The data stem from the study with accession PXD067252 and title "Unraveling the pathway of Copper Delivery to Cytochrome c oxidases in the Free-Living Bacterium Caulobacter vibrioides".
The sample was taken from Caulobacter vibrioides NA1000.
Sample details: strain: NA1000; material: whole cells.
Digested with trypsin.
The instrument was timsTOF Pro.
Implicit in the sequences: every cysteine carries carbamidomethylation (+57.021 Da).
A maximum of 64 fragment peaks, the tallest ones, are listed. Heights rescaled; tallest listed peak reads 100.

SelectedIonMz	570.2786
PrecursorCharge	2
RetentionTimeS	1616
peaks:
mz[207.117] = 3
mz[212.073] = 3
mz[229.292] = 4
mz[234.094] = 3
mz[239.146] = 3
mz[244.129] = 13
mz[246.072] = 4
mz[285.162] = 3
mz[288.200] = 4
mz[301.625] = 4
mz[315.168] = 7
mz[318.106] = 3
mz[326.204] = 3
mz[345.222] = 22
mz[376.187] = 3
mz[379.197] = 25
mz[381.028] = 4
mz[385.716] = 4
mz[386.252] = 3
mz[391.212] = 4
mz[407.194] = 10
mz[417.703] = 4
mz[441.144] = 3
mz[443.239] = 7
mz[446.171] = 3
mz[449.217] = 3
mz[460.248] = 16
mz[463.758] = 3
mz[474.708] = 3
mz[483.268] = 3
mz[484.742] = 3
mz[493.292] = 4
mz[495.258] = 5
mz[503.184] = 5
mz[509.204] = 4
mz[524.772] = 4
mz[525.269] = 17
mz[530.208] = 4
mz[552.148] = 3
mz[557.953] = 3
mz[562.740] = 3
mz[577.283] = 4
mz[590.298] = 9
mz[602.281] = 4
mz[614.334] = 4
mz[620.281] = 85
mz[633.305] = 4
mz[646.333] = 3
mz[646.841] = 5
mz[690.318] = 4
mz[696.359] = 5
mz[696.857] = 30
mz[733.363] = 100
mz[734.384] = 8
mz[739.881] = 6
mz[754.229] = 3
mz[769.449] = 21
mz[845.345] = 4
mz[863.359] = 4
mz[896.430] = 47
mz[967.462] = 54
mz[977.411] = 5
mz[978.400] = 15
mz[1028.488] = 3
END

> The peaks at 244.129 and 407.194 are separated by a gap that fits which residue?
The spacing of 163.065 matches tyrosine (Y), whose residue mass is 163.063.

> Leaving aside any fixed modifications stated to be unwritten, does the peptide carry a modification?
No, nothing to report.

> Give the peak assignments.
288.200 y2 | 345.222 y3 | 460.248 y4 | 620.281 y5 | 733.363 y6 | 896.430 y7 | 967.462 y8 | 244.129 b3 | 407.194 b4 | 602.281 y5-H2O | 379.197 a4 | 446.171 int ICDG

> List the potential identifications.
TAAYICDGIR
Reliability: near certain, 99%

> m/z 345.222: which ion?
mz=345.222; ion=y3; description=the last 3 residues (GIR), charge 1+

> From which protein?
3-oxoadipyl-CoA thiolase (CCNA_02490, A0A0H3C9X2), residues 2 to 11; the same sequence is also encoded elsewhere (other genes: 1).

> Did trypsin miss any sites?
Zero missed sites.

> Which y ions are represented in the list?
y2, y3, y4, y5, y6, y7 and y8.